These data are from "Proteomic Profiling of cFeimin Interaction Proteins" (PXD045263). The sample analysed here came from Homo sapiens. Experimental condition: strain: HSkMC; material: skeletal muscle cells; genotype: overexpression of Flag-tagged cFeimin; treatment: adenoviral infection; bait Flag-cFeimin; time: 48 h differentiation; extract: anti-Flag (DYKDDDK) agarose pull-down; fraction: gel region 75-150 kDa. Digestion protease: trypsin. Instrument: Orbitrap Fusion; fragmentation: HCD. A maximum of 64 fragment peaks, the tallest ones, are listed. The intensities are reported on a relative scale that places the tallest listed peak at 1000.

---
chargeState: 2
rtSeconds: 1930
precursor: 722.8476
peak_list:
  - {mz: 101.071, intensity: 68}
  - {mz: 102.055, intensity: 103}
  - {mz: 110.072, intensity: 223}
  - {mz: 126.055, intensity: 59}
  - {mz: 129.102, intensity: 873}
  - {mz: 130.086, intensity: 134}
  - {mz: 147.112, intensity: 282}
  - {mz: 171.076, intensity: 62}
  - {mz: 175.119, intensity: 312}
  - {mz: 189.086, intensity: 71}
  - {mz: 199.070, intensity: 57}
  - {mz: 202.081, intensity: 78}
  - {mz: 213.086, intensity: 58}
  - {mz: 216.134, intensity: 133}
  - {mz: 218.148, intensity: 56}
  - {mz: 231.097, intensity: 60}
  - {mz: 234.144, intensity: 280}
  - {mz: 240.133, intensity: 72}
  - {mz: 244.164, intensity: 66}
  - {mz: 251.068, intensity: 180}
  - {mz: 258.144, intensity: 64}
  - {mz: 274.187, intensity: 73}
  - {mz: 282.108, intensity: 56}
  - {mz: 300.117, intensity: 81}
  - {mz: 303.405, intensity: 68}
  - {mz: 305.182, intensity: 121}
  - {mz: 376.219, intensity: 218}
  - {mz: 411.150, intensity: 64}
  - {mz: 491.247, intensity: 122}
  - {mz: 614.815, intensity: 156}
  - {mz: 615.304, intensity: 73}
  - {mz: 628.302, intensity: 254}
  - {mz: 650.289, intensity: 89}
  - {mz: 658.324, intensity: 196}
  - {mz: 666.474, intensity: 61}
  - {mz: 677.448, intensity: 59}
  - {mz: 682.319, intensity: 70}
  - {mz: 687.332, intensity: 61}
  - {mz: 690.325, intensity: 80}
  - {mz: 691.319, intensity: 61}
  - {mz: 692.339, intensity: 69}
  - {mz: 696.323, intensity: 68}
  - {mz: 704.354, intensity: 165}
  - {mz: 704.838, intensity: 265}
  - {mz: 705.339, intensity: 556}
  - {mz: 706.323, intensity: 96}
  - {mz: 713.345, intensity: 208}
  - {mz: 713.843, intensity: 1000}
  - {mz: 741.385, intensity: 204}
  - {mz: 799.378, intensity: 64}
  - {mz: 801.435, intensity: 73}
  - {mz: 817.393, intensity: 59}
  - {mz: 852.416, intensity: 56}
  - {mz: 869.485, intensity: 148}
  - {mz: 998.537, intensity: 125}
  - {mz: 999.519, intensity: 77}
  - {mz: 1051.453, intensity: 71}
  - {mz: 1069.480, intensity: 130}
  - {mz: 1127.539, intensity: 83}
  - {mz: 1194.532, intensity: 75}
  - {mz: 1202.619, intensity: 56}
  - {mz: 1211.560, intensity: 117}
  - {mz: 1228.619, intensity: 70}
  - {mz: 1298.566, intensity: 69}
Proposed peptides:
- ESTEEKLHDAASK | 99%
PTMs: none
Mass error: -2.4 ppm
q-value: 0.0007
From protein: Kinesin-like protein KIF11 (KIF11, P52732)
Protein's organism: Homo sapiens
Order not fixed by the main ion series: T3-E4
Interpreted peaks:
m/z 102.055: a1
m/z 110.072: imm H
m/z 129.102: y1-H2O
m/z 130.086: y1-NH3
m/z 147.112: y1
m/z 189.086: a2
m/z 199.070: b2-H2O
m/z 213.086: int(TE-H2O)
m/z 216.134: y2-H2O
m/z 231.097: int(TE)
m/z 234.144: y2
m/z 240.133: int(EK-H2O)
m/z 258.144: int(EK)
m/z 300.117: b3-H2O
m/z 305.182: y3
m/z 376.219: y4
m/z 491.247: y5
m/z 614.815: y11^2
m/z 628.302: y6
m/z 658.324: y12^2
m/z 713.843: parent-H2O^2
m/z 741.385: y7
m/z 799.378: b7-H2O
m/z 817.393: b7
m/z 869.485: y8
m/z 998.537: y9
m/z 1051.453: b9-H2O
m/z 1069.480: b9
m/z 1194.532: b11-NH3
m/z 1211.560: b11
m/z 1228.619: y11
m/z 1298.566: b12